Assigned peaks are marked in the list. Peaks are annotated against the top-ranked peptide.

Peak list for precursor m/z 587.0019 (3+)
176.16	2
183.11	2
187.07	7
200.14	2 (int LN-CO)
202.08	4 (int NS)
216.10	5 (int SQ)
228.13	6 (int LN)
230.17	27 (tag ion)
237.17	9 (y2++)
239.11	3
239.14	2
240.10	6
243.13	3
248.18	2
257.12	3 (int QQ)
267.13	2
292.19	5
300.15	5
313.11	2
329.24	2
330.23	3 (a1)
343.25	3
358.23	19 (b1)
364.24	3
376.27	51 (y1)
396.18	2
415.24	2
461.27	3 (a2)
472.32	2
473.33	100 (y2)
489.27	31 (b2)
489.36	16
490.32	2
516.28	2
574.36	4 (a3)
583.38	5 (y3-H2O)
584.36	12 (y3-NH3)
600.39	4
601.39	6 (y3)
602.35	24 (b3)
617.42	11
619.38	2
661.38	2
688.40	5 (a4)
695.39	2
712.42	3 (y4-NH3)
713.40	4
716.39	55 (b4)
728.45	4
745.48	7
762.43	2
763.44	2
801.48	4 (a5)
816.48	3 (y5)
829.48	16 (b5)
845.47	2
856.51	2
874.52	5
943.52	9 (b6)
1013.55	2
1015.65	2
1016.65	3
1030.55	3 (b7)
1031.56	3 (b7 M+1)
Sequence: (+229.16)-QMLNLNSQQPK(+229.16) (99%)
Modified residues: a TMT 6/10/11-plex tag on the N-terminus and a TMT 6/10/11-plex tag on K11; Calculated mass: 1757.9864 Da; Share of listed intensity explained: 76%; Cleavages seen: 10 of 10; Protein: Protein sly1 homolog (Slh, Q24179); Observed mass: 1757.984 Da

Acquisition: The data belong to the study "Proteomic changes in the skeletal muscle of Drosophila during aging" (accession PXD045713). The sample under study is from Drosophila melanogaster. Experimental condition: run type: fraction series; strain: w1118; material: thorax (skeletal muscle), male; mixed conditions: age 1 week and 8 weeks; fraction: 4. Digestion of the proteins employed trypsin. Which instrument and fragmentation? Orbitrap Fusion and HCD.